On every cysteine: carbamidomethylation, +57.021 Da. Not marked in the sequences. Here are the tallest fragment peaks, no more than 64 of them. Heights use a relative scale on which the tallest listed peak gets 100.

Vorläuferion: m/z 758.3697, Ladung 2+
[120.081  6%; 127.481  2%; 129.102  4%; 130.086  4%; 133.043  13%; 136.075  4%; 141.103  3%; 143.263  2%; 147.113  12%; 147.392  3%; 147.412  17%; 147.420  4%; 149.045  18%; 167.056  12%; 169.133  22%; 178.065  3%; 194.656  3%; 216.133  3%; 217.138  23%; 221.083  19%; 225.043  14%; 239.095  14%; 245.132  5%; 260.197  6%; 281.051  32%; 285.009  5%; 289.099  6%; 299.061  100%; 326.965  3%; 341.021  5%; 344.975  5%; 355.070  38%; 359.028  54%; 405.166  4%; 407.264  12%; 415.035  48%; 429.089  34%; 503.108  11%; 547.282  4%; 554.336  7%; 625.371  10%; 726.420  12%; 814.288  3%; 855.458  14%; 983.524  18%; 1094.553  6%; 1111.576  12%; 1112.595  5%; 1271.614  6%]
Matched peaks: y1 (147.113) | y2 (260.197) | y3 (407.264) | y4 (554.336) | y5 (625.371) | y6 (726.420) | y7 (855.458) | y8 (983.524) | y9 (1111.576) | y10 (1271.614) | b2 (245.132) | b3 (405.166) | y1-H2O (129.102) | y1-NH3 (130.086) | y9-NH3 (1094.553) | y9-H2O++ (547.282) | a2 (217.138) | Imm-F (120.081) | Imm-C(cam) (133.043)
Likeliest peptide: LMCQQETAFFLK 0.99
Theoretical neutral mass: 1514.7262 Da
Bonds covered: 10 of 11
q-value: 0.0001
Organism: Trichoplusia ni
Observed mass: 1514.725 Da

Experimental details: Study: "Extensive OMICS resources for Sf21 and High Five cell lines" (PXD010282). The study covers Spodoptera frugiperda and Trichoplusia ni. The enzyme used for digestion was trypsin. Fragment peaks have been charge-reduced to 1+ wherever their charge could be determined.